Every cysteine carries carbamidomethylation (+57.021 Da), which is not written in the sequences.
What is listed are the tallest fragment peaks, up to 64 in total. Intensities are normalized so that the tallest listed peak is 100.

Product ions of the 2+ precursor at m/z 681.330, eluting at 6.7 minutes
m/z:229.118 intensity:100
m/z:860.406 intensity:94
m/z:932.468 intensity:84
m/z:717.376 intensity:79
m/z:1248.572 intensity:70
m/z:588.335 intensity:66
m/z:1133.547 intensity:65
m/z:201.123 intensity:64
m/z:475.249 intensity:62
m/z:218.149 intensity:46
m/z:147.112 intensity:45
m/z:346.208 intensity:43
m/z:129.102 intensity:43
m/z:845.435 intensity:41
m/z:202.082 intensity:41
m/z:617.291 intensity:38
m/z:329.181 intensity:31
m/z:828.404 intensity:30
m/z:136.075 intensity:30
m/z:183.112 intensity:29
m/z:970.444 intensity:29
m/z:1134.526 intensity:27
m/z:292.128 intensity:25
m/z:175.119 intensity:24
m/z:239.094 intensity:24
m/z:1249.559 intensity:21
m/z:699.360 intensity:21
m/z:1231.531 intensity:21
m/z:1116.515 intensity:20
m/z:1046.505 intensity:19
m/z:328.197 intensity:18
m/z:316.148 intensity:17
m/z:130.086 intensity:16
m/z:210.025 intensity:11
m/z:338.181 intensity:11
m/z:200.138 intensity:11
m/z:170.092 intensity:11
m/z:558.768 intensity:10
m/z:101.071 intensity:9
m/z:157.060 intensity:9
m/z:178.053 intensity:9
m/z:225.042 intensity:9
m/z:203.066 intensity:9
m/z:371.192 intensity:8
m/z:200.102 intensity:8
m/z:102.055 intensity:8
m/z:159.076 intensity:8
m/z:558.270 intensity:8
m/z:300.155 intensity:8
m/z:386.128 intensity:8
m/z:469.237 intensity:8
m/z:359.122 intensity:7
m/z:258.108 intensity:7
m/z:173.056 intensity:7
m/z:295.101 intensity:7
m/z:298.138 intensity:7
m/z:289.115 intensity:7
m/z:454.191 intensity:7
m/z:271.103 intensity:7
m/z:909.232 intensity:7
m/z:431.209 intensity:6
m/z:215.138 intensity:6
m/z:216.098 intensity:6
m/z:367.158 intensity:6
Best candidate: IDSNSQELEQAK
Est. probability: 0.99
PTMs: none; Explained intensity: 70%; Source protein: Nucleoprotein TPR/MLP1-2 domain-containing protein (DDB_G0288073, Q54JG6); Order taken from the database: none
Marked peaks:
101.071: immonium Q
102.055: immonium E
129.102: y_1-H2O
130.086: y_1-NH3
147.112: y_1
200.102: int(QA)
200.138: y_2-H2O
201.123: a_2
202.082: int(SN)
203.066: int(DS)
216.098: int(SQ)
218.149: y_2
229.118: b_2
258.108: int(QE)
271.103: int(SNS-H2O)
289.115: int(SNS)
298.138: b_3-H2O
316.148: b_3
328.197: y_3-H2O
329.181: y_3-NH3
346.208: y_3
371.192: int(QEL)
475.249: y_4
558.270: y_10-H2O(2+)
558.768: y_10-NH3(2+)
588.335: y_5
699.360: y_6-H2O
717.376: y_6
828.404: y_7-NH3
845.435: y_7
932.468: y_8
1046.505: y_9
1116.515: y_10-NH3
1133.547: y_10
1231.531: y_11-NH3
1248.572: y_11

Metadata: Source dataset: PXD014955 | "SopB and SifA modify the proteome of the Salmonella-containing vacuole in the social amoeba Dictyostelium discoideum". The study's record names Dictyostelium discoideum and Salmonella enterica subsp. enterica serovar Typhimurium str. 14028S. Sample details: fraction: gel slice 2. Proteolysis was carried out with trypsin. Instrument: Q Exactive, HCD.